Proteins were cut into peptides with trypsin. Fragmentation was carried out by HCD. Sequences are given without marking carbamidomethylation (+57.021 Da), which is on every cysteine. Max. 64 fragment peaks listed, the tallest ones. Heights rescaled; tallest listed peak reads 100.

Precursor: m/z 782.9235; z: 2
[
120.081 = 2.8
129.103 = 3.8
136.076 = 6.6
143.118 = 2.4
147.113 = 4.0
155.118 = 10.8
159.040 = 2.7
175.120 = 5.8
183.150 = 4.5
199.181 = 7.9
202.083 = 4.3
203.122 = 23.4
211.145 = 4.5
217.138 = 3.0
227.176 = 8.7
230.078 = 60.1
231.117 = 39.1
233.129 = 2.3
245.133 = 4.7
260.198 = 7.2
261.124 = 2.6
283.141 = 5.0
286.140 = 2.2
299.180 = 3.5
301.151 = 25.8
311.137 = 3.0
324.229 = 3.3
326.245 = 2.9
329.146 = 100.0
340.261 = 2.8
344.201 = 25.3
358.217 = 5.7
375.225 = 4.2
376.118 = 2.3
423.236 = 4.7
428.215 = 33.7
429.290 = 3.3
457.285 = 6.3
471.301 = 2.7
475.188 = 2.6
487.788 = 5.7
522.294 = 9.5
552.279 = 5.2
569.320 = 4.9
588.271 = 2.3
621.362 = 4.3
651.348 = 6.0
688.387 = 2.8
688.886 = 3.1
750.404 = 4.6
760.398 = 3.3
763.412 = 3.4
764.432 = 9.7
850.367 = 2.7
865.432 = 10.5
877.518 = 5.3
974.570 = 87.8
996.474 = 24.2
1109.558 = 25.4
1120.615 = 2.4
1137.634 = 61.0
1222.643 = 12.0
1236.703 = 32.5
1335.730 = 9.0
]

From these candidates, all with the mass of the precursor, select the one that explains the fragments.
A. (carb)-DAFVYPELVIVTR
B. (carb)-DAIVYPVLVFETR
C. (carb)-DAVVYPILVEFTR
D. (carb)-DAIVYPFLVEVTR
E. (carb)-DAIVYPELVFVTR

Select C ((carb)-DAVVYPILVEFTR). Matching the b and y ions to the spectrum gives 3 for A, 6 for B, 15 for C, 3 for D and 5 for E.

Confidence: 99%
Assigned peaks:
ion	m/z
y1	175.120
y3	423.236
y4	552.279
y5	651.348
y6	764.432
y7	877.518
y8	974.570
y8^2+	487.788
y9	1137.634
y9^2+	569.320
y10	1236.703
b1	159.040
b2	230.078
b3	329.146
b4	428.215
y9-NH3	1120.615
b3-H2O	311.137
a2	202.083
a3	301.151
int. PI-CO	183.150
int. IL-CO	199.181
int. PI	211.145
int. IL	227.176
int. YP-CO	233.129
int. YP	261.124
int. PIL	324.229
int. ILV	326.245
F immonium	120.081
Y immonium	136.076